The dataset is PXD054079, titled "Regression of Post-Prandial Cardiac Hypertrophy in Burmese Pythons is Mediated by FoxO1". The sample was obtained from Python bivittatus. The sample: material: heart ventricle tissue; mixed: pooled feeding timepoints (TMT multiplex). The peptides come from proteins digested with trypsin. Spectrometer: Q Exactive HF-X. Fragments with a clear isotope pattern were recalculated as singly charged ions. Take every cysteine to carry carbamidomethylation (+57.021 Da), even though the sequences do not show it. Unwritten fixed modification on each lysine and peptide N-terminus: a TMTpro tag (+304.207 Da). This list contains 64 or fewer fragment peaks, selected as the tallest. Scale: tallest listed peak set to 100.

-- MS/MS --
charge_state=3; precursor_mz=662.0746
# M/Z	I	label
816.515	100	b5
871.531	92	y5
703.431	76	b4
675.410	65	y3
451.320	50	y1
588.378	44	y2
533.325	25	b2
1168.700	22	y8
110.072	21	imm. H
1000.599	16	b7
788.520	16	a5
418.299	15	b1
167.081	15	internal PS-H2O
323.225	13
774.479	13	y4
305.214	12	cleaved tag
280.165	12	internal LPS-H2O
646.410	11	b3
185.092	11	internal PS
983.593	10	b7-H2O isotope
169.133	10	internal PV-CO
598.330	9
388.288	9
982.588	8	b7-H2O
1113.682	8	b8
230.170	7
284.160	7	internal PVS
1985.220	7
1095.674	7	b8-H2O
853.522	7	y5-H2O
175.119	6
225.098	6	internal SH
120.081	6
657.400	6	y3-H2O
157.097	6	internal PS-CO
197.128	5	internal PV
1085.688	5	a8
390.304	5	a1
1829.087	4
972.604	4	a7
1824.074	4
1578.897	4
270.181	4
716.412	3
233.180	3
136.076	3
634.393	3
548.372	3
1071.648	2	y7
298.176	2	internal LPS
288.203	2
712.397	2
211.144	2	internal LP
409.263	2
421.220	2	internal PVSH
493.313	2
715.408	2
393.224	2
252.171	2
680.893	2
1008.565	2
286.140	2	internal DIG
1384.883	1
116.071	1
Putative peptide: IDIGLPSLPVSHK
P(correct): 99%
Modifications: only the fixed ones
Calculated mass: 1983.2014 Da
Error: +0.3 ppm
Cleavages seen: 12 of 12